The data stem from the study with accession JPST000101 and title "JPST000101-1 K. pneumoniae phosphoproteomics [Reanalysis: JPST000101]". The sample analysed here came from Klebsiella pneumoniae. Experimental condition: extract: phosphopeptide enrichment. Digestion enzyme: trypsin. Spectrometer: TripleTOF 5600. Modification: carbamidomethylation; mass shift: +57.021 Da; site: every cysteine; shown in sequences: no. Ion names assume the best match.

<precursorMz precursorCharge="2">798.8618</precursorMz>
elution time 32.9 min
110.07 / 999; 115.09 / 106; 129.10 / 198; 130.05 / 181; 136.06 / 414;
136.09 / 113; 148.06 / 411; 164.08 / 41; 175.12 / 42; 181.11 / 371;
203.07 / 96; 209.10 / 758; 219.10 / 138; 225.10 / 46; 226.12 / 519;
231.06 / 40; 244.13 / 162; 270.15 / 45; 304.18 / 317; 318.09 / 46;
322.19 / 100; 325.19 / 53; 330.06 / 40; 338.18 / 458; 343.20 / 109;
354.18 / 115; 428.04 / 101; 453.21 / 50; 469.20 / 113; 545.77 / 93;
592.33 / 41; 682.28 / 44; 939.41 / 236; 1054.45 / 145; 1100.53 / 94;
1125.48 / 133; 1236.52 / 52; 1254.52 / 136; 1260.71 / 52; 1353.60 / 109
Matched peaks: 175.12 y1; 338.18 y2; 453.21 y3; 682.28 y5; 939.41 y8; 1054.45 y9; 1125.48 y10; 1254.52 y11; 1353.60 y12; 244.13 b2; 343.20 b3; 1236.52 y11-H2O; 226.12 b2-H2O; 325.19 b3-H2O
Best hit: DKVEADGSINDDYR - 0.99
Mods: none
Monoisotopic mass: 1595.7063 Da
Cleavages seen: 9 of 13
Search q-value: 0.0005
Order taken from the database: D1-K2, G7-I9, N10-D11